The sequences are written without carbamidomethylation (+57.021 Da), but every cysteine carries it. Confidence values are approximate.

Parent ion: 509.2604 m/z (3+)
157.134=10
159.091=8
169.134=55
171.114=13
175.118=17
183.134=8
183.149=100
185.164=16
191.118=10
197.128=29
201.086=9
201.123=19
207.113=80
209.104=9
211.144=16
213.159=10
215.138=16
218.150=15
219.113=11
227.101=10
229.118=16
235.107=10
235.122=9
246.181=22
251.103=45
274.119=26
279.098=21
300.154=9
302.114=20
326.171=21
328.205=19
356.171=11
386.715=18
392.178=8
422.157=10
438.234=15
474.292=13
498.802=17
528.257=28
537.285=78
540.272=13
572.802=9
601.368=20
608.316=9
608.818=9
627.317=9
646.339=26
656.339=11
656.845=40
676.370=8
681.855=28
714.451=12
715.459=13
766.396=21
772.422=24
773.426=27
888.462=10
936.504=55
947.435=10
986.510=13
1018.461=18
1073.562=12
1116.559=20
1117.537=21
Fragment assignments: 207.113: a2 | 235.107: b2 | 246.181: y2 | 356.171: int. FAH | 422.157: int. YEE | 474.292: y4 | 537.285: y9 2+ | 572.802: y10 2+ | 646.339: y11 2+ | 681.855: y12 2+ | 766.396: y6 | 936.504: y8 | 1073.562: y9
Match: YAFAHGIYEEVVK (secure, 99%)
Modified residues: none
Cleavages seen: 8 of 12
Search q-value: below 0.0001
Protein's organism: Aquifex aeolicus
Neutral mass: 1524.759 Da

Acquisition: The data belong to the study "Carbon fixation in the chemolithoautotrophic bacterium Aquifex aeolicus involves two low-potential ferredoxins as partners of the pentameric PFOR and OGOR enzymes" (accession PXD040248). The sample comes from Aquifex aeolicus. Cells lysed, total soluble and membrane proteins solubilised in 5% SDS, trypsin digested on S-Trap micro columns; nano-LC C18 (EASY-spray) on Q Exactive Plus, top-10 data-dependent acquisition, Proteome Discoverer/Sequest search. Digestion enzyme: trypsin. Acquired with HCD fragmentation.